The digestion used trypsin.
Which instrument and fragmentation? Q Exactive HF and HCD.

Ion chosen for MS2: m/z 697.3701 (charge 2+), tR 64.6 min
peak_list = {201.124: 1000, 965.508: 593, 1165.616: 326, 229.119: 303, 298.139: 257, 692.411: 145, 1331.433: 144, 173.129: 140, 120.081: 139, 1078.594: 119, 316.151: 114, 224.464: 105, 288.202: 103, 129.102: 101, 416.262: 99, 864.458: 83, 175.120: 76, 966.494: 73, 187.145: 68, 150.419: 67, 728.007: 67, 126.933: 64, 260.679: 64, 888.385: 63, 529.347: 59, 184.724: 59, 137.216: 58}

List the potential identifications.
{"DISLTD[Carbamidomethyl]YIQIR": 0.90}

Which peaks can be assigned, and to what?
175.12: y1; 201.12: a2; 229.12: b2; 288.20: y2; 298.14: b3-H2O; 316.15: b3; 416.26: y3; 529.35: y4; 692.41: y5; 864.46: y6; 965.51: y7; 1078.59: y8; 1165.62: y9